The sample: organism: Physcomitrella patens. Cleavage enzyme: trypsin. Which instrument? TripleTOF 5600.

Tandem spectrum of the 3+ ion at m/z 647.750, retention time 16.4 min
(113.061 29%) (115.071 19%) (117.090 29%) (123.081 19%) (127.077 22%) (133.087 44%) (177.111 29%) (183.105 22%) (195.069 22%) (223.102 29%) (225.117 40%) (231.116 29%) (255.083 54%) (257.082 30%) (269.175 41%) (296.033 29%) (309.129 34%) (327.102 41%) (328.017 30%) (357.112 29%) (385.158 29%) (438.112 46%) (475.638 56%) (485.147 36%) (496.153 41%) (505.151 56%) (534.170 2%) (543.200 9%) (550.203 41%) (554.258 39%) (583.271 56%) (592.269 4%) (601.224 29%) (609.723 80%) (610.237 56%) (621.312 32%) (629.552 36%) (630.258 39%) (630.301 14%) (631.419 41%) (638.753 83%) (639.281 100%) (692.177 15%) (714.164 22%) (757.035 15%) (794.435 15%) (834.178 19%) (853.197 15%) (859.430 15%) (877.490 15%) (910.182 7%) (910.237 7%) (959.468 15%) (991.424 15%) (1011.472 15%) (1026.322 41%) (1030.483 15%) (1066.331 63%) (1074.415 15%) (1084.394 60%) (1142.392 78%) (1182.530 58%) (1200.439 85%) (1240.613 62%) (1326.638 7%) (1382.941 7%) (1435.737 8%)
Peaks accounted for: none made
Plausible peptides: unknown
Measured neutral mass: 1940.228 Da